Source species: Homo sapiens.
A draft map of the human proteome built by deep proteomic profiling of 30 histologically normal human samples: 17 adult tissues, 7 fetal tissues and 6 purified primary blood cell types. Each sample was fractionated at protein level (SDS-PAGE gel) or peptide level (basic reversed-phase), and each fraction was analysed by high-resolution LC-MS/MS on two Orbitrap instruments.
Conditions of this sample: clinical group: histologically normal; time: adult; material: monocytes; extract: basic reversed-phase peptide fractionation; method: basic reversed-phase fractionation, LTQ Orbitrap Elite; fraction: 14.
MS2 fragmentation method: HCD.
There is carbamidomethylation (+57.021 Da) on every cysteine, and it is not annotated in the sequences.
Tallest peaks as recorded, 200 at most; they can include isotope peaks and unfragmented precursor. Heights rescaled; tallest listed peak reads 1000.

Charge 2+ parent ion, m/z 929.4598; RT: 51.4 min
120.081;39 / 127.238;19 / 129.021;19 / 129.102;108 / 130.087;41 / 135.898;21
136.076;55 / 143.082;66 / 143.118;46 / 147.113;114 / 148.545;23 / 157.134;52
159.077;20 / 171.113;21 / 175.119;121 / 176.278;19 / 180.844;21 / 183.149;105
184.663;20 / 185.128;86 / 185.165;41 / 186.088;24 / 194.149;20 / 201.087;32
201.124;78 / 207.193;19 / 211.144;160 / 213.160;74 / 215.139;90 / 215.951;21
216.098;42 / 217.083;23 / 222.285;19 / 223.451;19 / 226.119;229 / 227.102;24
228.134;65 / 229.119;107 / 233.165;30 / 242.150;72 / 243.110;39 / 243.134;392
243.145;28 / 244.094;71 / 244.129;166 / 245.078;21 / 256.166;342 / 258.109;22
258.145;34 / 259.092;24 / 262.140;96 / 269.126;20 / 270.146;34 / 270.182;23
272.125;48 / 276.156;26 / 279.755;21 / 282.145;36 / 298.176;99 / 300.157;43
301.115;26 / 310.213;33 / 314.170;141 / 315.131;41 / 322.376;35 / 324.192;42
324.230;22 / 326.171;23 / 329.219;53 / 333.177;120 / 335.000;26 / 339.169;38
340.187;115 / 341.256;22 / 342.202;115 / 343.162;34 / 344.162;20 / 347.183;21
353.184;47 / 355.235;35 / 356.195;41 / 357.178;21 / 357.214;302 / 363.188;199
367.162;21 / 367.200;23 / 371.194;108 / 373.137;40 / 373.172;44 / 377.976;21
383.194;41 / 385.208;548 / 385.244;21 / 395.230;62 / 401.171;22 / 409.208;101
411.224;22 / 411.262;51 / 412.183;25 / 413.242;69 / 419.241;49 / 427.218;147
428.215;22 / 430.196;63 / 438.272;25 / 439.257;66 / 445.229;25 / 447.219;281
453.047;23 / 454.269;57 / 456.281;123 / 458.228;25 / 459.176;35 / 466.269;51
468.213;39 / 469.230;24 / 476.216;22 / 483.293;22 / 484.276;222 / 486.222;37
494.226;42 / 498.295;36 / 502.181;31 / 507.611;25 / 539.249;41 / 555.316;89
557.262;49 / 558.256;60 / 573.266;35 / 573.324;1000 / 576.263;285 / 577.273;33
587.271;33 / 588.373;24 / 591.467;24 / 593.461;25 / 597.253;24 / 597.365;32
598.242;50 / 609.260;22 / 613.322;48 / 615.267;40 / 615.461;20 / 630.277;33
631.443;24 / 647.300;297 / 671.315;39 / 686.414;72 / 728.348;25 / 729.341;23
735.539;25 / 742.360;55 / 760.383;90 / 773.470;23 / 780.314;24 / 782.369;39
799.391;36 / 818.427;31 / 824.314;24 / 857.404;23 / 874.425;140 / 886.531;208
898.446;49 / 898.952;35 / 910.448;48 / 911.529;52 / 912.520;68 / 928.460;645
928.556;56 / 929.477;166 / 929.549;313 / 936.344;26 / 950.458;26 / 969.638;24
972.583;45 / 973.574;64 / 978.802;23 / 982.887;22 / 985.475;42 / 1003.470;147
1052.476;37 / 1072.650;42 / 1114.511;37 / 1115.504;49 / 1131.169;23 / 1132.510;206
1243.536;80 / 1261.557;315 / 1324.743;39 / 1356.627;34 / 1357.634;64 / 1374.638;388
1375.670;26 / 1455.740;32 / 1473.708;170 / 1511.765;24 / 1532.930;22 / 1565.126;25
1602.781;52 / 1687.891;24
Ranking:
- AALEVLEEENLAENADK (high)
Modified residues: none
Elemental formula: C78H128N20O32
Mass error: +2.5 ppm
Peak labels:
129.10	y(1)-H2O
130.09	y(1)-NH3
143.08	b(2)
147.11	y(1)
157.13	int. AL-CO
185.13	int. AL
185.17	int. VL-CO
186.09	int. NA
201.09	int. AE
201.12	int. EV-CO
213.16	int. VL
215.14	int. LE-CO
216.10	int. EN-CO
228.13	int. NL
229.12	int. EV
243.13	int. LE
244.09	int. EN
244.13	y(2)-H2O
256.17	b(3)
259.09	int. EE
262.14	y(2)
301.12	int. NAD
314.17	int. ALE
315.13	int. AEN
324.19	int. LEV-H2O
333.18	y(3)
339.17	int. ENL-H2O
342.20	int. LEV
357.18	int. ENL
357.21	a(4)
367.20	b(4)-H2O
373.14	int. EEN
385.21	b(4)
413.24	int. ALEV
428.22	int. ENLA
430.20	y(4)-NH3
447.22	y(4)
456.28	a(5)
466.27	b(5)-H2O
484.28	b(5)
486.22	int. EENL
502.18	int. EEEN
558.26	y(5)-H2O
576.26	y(5)
597.37	b(6)
630.28	y(6)-NH3
647.30	y(6)
728.35	y(13)-H2O++
760.38	y(7)
857.40	y(8)-NH3
874.43	y(8)
1003.47	y(9)
1114.51	y(10)-H2O
1132.51	y(10)
1243.54	y(11)-H2O
1261.56	y(11)
1356.63	y(12)-H2O
1374.64	y(12)
1473.71	y(13)